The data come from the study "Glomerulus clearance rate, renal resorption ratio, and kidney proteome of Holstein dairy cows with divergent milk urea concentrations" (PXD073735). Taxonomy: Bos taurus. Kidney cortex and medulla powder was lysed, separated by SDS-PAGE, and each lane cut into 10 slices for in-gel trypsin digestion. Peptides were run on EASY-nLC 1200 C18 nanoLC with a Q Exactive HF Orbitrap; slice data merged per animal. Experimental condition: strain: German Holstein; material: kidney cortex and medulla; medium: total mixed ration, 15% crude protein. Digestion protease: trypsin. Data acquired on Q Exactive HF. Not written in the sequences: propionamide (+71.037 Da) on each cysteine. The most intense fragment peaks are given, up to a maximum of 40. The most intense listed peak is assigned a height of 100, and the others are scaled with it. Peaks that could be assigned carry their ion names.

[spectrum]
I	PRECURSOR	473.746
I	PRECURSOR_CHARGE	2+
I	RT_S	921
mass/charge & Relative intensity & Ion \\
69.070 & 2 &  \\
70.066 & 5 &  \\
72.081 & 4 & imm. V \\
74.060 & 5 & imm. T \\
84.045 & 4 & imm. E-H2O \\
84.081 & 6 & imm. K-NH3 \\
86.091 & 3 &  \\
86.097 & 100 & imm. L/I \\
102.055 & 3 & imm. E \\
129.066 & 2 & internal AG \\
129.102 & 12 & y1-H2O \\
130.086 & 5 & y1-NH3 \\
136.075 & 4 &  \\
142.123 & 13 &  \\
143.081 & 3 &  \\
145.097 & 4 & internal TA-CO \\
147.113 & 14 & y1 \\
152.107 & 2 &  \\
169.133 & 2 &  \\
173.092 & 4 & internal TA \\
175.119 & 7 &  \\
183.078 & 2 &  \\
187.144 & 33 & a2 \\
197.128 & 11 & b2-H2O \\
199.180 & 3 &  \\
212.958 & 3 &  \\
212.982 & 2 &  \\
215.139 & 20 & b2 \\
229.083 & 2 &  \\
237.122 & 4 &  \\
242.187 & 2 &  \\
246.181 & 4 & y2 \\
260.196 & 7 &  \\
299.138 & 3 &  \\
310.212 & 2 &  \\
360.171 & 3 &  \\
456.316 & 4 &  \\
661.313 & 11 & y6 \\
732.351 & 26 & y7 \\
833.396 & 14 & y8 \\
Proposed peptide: ITAGNDEVK, secure
Formula: C39H67N11O16 | Calculated monoisotopic mass: 945.4767 Da | Explained intensity: 79% | Backbone bonds with an ion: 5 of 8 | Protein: ATP-binding cassette sub-family B member 6 (ABCB6, A5D7P7) | Taxon: Bos taurus | Neutral mass: 945.477 Da